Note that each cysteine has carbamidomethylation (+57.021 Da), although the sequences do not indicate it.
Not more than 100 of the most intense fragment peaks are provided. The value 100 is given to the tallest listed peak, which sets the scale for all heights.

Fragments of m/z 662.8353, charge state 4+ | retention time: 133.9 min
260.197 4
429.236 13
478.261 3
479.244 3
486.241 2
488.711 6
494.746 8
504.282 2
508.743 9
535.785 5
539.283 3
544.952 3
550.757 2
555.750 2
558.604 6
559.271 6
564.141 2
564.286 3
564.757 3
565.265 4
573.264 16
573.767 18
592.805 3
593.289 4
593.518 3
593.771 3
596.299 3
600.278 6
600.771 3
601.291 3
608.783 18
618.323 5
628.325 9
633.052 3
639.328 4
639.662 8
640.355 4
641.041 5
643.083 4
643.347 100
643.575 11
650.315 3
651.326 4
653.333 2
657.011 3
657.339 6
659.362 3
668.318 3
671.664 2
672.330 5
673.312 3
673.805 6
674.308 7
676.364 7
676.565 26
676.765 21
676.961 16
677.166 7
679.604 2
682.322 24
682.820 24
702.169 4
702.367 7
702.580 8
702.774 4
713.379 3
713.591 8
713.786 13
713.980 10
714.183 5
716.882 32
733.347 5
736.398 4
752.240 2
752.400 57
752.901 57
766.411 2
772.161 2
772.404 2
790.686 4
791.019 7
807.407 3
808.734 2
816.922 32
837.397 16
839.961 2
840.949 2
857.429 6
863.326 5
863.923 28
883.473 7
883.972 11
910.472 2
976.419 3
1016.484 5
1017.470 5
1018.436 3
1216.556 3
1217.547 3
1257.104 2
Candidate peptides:
#1 KFDLNS(fo)PWEAFPAYRQPPESLK (40%)
Ion assignments:
m/z 260.197: y2
m/z 429.236: y11^3+
m/z 478.261: y12^3+
m/z 504.282: b4
m/z 508.743: b8^2+
m/z 544.952: y14^3+
m/z 564.757: b9-NH3^2+
m/z 573.264: b9^2+
m/z 573.767: b9^2+ isotope
m/z 600.278: b10-NH3^2+
m/z 601.291: b5-NH3
m/z 608.783: b10^2+
m/z 618.323: b5
m/z 639.328: y16^3+
m/z 639.662: y16^3+ isotope
m/z 643.347: y11^2+
m/z 673.312: b11-H2O^2+
m/z 673.805: b11-NH3^2+
m/z 674.308: b11-NH3^2+ isotope
m/z 682.322: b11^2+
m/z 682.820: b11^2+ isotope
m/z 716.882: y12^2+
m/z 733.347: b6
m/z 752.400: y13^2+
m/z 752.901: y13^2+ isotope
m/z 816.922: y14^2+
m/z 1016.484: b8
m/z 1216.556: b10

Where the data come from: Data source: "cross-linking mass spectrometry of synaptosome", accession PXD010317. The sample under study is from Mus musculus. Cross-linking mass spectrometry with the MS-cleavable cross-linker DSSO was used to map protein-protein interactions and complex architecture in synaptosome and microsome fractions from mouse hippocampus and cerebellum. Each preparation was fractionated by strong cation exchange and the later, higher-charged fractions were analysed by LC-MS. Sample details: run type: fraction series; strain: C57BL/6; material: hippocampus; extract: synaptosome fraction; treatment: DSSO cross-linking; fraction: SCX fraction 19. The proteins were cleaved with trypsin. Which instrument and fragmentation? LTQ Orbitrap Elite and CID.